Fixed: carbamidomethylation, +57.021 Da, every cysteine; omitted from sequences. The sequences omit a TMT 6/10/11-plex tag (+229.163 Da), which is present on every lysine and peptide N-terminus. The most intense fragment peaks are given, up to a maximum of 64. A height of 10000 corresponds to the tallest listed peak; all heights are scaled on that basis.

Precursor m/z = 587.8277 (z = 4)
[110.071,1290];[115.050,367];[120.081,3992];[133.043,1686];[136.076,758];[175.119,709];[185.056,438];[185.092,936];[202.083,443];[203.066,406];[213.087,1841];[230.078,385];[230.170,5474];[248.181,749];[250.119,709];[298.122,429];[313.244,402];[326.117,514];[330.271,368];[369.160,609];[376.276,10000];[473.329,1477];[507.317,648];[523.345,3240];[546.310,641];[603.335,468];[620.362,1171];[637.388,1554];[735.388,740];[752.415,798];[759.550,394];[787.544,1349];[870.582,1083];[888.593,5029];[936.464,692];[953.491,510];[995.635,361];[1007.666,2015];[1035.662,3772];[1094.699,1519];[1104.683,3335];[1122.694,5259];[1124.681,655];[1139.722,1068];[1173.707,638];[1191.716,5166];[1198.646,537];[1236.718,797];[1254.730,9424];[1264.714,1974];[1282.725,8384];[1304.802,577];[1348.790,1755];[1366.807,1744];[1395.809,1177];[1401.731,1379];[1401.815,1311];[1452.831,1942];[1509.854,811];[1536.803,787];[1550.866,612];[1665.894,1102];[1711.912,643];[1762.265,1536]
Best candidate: SKLTFSCLGGSDNFK
ID confidence: very high
Modifications: only the fixed ones | Chemical formula: C96[13C]12H173N22[15N]3O30S | Calculated monoisotopic mass: 2347.2815 Da | Bond coverage: 12 of 14 | Taxon: Homo sapiens | Observed mass: 2347.282 Da
Fragment ions: 376.276: y1 | 1254.730: a7 | 1282.725: b7 | 230.170: whole tag | 1122.694: b6 | 888.593: b4 | 120.081: imm(F) | 1035.662: b5 | 1104.683: b6-H2O | 523.345: y2 | 1007.666: a5 | 1264.714: b7-H2O | 1452.831: b9 | 133.043: imm(C(cam)) | 637.388: y3 | 1094.699: a6 | 787.544: b3 | 1395.809: b8 | 620.362: y3-NH3 | 870.582: b4-H2O | 1509.854: b10 | 752.415: y4 | 735.388: y4-NH3 | 936.464: y7-NH3 | 1711.912: b12 | 953.491: y7 | 202.083: internal-GGS | 185.056: internal-SD-H2O | 203.066: internal-SD | 759.550: a3 | 230.078: internal-DN | 115.050: internal-GG

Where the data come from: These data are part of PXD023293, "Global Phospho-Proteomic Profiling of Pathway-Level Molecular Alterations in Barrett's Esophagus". Sampled organism(s): Homo sapiens. Sample details: material: esophageal biopsy; multiplexed: Barrett's esophagus, paired adjacent normal and non-Barrett's control biopsies. Digestion of the proteins employed trypsin. MS/MS acquired on Q Exactive HF-X. Where isotope peaks gave a fragment's charge, it was converted to its singly charged m/z.